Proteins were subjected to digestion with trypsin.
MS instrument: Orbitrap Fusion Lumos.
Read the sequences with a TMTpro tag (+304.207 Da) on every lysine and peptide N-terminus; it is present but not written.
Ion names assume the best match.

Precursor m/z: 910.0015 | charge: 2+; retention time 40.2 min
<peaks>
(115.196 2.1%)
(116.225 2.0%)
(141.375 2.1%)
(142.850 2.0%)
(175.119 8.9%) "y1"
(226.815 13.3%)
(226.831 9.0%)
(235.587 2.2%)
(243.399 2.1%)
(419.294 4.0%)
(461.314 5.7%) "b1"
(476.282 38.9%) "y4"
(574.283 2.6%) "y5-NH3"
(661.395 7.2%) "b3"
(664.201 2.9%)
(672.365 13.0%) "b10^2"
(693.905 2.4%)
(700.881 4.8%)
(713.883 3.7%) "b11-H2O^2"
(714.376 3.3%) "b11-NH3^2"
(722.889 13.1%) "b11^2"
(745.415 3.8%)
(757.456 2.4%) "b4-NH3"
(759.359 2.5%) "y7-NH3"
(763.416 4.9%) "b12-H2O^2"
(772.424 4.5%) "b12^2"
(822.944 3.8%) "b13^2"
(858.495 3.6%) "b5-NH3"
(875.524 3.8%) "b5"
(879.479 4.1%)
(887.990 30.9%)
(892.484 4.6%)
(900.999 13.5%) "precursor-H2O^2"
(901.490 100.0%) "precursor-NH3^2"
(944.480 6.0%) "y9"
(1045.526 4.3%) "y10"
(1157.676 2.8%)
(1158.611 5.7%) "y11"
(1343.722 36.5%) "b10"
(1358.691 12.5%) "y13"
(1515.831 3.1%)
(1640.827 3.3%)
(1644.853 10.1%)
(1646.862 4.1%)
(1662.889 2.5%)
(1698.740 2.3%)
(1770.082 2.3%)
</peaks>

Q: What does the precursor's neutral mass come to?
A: 1817.988 Da, from (m/z − 1.00728) × 2.

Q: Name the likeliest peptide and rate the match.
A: RAEITPANADTVTR
Probability: 99%
Lower-ranked matches: nothing close

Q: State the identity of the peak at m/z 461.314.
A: m/z 461.314: b1, the first residue (R), charge 1+.

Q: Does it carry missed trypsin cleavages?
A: Missed cleavage count: 1; located after R1.

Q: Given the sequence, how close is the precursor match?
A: -2.0 ppm, based on a calculated m/z of 910.0033.